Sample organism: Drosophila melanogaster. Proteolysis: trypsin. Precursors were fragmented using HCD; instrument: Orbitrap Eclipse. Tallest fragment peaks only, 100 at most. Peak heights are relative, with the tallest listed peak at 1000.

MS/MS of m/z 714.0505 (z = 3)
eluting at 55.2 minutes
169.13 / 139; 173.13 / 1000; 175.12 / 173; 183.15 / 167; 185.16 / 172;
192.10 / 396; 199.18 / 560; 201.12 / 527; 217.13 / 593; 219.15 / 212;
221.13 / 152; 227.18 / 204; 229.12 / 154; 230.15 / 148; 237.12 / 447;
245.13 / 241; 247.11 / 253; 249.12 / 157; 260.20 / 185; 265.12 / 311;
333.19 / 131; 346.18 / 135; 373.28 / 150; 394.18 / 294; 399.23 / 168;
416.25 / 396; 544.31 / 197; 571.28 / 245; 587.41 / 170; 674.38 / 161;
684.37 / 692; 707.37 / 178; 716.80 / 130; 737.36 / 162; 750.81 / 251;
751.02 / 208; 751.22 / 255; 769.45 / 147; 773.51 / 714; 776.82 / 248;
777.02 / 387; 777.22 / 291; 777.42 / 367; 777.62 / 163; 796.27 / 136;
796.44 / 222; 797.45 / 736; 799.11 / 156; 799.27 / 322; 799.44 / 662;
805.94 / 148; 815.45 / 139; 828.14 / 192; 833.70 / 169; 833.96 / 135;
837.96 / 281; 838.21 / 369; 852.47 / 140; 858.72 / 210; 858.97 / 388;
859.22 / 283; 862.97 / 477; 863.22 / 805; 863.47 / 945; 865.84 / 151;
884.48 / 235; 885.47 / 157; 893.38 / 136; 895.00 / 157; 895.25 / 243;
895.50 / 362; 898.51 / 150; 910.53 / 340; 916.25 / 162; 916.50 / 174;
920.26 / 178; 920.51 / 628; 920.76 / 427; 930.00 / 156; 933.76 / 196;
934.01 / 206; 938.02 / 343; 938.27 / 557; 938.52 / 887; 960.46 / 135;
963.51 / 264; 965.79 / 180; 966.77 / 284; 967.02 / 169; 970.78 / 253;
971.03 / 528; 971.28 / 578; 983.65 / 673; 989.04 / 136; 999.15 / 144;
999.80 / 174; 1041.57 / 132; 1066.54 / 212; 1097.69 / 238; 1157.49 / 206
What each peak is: [(260.20, "y2"), (373.28, "y3"), (587.41, "y5"), (773.51, "y7"), (983.65, "y9"), (1097.69, "y10"), (815.45, "y14²⁺"), (938.52, "y16²⁺"), (989.04, "y17²⁺"), (265.12, "b2"), (1157.49, "b9"), (930.00, "y16-NH3²⁺"), (247.11, "b2-H2O"), (394.18, "b3-H2O"), (237.12, "a2")]
Likeliest peptide: YTFVEDC[+57.0215]KNPLSVTILIK
Chance of being right: 0.99
Modifications: carbamidomethylation on C7
Bonds covered: 9 of 17
Protein: Chaperonin containing TCP1 subunit 6 (CCT6, Q9VXQ5)
Residues: 362-379
Observed mass: 2139.130 Da
Residues whose order the peaks leave open: F3-V4, E5-K8, P10-L11, S12-V13, T14-I15, I17-K18